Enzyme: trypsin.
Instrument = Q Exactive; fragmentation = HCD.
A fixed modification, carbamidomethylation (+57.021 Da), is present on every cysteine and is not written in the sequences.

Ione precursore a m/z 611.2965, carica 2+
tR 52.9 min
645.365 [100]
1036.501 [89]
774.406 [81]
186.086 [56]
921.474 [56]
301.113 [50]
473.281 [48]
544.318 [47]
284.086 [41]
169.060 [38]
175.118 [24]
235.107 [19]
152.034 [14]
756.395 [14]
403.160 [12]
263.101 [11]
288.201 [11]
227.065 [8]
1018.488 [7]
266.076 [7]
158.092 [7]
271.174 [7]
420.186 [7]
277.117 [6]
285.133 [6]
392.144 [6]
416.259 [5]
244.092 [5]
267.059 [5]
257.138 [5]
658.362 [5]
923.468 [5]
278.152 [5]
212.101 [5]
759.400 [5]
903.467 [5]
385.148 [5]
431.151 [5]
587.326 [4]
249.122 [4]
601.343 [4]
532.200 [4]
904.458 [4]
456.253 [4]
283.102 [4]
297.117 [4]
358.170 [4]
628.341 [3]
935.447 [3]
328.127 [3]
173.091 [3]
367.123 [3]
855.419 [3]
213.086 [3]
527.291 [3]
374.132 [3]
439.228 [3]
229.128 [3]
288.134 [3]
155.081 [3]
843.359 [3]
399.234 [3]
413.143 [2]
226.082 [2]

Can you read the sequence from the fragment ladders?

The precursor is at m/z 611.2965, its charge is 2+, and its neutral mass is 1220.578 Da.

Starting from water plus a proton (19.018), the y series reads from the C-terminus:
y1 175.118: +156.100 = R
y2 288.201: +113.083 = L/I
y3 416.259: +128.058 = Q
y4 473.281: +57.022 = G
y5 544.318: +71.037 = A
y6 645.365: +101.047 = T
y7 774.406: +129.041 = E
y8 921.474: +147.068 = F
y9 1036.501: +115.027 = D
The whole peptide (MH+) lies 185.08 above the last y ion, matching possibly A + N, or G + Q (order not shown)

b ions in order from the N-terminus, measured from a proton (1.007):
b2 186.086: +185.079 = possibly A + N, or G + Q (order not shown)
b3 301.113: +115.027 = D

Together the steps give (185.079 Da)DFETAGQLR, with each open stretch written as its mass. L stands for leucine or isoleucine, which have the same mass.

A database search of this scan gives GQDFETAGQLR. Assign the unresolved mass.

185.079: GQ, 185.080 by calculation
Its calculated mass is 1220.579 Da, and the precursor gives 1220.578.

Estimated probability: 99%
Fragment annotation:
ion	m/z
y1	175.118
y2	288.201
y3	416.259
y4	473.281
y5	544.318
y6	645.365
y7	774.406
y8	921.474
y9	1036.501
b2	186.086
b3	301.113
y2-NH3	271.174
y3-NH3	399.234
y4-NH3	456.253
y5-NH3	527.291
y6-NH3	628.341
y7-H2O	756.395
y8-H2O	903.467
y9-H2O	1018.488
b2-NH3	169.060
b3-H2O	283.102
b3-NH3	284.086
b4-NH3	431.151
a2	158.092
internal-TA-H2O	155.081
internal-TA	173.091
internal-DF-CO	235.107
internal-QD	244.092
internal-FE-CO	249.122
internal-DF	263.101
internal-FE	277.117
internal-TAGQ	358.170
internal-DFE-H2O	374.132
internal-DFE	392.144